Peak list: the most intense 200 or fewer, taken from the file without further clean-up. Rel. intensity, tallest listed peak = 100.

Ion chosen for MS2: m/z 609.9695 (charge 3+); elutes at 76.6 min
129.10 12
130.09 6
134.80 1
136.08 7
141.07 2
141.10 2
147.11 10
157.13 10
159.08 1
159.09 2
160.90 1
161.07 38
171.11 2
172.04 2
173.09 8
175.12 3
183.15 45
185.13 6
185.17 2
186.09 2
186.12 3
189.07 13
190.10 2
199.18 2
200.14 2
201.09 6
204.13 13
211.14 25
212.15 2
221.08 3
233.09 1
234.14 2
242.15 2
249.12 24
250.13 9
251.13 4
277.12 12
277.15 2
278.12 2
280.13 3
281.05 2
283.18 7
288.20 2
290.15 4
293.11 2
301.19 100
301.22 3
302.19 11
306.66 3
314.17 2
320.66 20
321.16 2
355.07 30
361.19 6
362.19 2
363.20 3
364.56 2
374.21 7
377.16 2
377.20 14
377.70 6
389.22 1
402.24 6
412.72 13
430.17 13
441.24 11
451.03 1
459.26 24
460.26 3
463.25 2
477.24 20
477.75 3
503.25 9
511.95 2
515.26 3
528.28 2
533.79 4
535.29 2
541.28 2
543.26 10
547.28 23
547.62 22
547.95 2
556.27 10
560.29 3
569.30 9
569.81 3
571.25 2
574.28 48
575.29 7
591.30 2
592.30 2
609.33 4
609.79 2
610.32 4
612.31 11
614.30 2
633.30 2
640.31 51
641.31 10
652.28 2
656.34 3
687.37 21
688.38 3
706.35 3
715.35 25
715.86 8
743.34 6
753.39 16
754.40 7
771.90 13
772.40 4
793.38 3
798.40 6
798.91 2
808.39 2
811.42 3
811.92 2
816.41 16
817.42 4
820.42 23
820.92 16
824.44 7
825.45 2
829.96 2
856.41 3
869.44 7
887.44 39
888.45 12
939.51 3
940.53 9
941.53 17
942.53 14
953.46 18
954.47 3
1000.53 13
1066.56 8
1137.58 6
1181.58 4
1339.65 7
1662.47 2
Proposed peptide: GMPLYEHIAELN(+0.98)GTPGK [confident, 99%]
Modified residues: deamidation on N12 | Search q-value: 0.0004 | From protein: Enolase (eno, P0A6Q1) | Taxon: Escherichia coli
Peak labels:
- y1-H2O, 129.10
- y1-NH3, 130.09
- immonium Y, 136.08
- GT-H2O internal, 141.07
- y1, 147.11
- IA-CO internal, 157.13
- GT internal, 159.08
- a2, 161.07
- AE-CO internal, 173.09
- PL-CO internal, 183.15
- IA internal, 185.13
- y2-H2O, 186.12
- b2, 189.07
- AE internal, 201.09
- y2, 204.13
- PL internal, 211.14
- PL internal isotope, 212.15
- LY internal, 277.15
- y3-H2O, 283.18
- YE internal, 293.11
- y3, 301.19
- y3 isotope, 302.19
- IAE internal, 314.17
- PLY internal, 374.21
- y4, 402.24
- YEH internal, 430.17
- y5-H2O, 441.24
- y5, 459.26
- y5 isotope, 460.26
- PLYE internal, 503.25
- LYEH internal, 543.26
- y15+++, 547.28
- y15+++ isotope, 547.62
- y15+++ 2nd isotope, 547.95
- y6-H2O, 556.27
- y11-H2O++, 560.29
- y11++, 569.30
- y11++ isotope, 569.81
- y6, 574.28
- y6 isotope, 575.29
- PLYEH internal, 640.31
- PLYEH internal isotope, 641.31
- y7, 687.37
- y7 isotope, 688.38
- y13-H2O++, 706.35
- y13++, 715.35
- y13++ isotope, 715.86
- PLYEHI internal, 753.39
- PLYEHI internal isotope, 754.40
- y14++, 771.90
- y14++ isotope, 772.40
- y8-H2O, 798.40
- y15-H2O++, 811.42
- y15-H2O++ isotope, 811.92
- y8, 816.41
- y8 isotope, 817.42
- y15++, 820.42
- y15++ isotope, 820.92
- y9-H2O, 869.44
- y9, 887.44
- y9 isotope, 888.45
- y10, 1000.53
- y11, 1137.58

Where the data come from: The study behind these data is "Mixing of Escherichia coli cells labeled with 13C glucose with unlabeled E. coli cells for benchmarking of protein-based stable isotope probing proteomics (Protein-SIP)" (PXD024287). Sampled organism(s): Escherichia coli. Recorded for this sample: strain: K-12; material: cell pellet; medium: M9 minimal medium with glucose. For digestion, trypsin was used. Fragmentation by HCD; spectra measured on Q Exactive Plus.